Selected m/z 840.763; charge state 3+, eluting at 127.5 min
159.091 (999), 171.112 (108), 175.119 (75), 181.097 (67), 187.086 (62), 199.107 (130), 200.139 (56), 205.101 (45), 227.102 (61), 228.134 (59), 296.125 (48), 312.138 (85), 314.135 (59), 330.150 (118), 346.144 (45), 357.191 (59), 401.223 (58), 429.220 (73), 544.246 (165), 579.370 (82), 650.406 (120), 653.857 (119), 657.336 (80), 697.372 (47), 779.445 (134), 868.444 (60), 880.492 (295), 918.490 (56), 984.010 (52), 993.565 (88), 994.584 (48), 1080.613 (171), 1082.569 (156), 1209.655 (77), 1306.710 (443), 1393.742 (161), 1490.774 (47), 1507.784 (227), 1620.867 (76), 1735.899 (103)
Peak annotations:
mz,ion
175.119,y_1
579.370,y_4
650.406,y_5
779.445,y_6
880.492,y_7
993.565,y_8
1080.613,y_9
1209.655,y_10
1306.710,y_11
653.857,y_11^2
1393.742,y_12
697.372,y_12^2
1507.784,y_13
1620.867,y_14
1735.899,y_15
868.444,y_15^2
1082.569,y_19^2
171.112,b_2
357.191,b_3
200.139,y_3-NH3^2
1490.774,y_13-NH3
181.097,int(PT-H2O)
199.107,int(PT)
227.102,int(PE)
228.134,int(IN)
296.125,int(SPE-H2O)
312.138,int(PTM-H2O)
314.135,int(SPE)
330.150,int(PTM)
346.144,int(MVD)
429.220,int(PTMV)
544.246,int(PTMVD)
159.091,immonium W
Best candidate: AVWPTMVDINSPESLTEAYKLR
Confidence: confident
Mods: none
Chemical formula: C113H178N28O35S
Monoisotopic mass: 2519.2730 Da
Share of listed intensity explained: 92%
Cleavages seen: 15 of 21
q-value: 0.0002
From protein: Peroxisomal acyl-coenzyme A oxidase 1 (ACOX1, Q15067)
Measured neutral mass: 2519.267 Da
Order not fixed by the main ion series: A1-V2, P4-V7, Y19-L21

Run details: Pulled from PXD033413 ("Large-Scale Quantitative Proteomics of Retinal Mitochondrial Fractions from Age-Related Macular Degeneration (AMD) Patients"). Source organism: Homo sapiens. Experimental condition: material: retinal pigment epithelium, organelle-enriched fraction; clinical group: no AMD (Minnesota Grading System stage 1). The peptides result from digestion with trypsin. Note that the instrument was Orbitrap Fusion Lumos.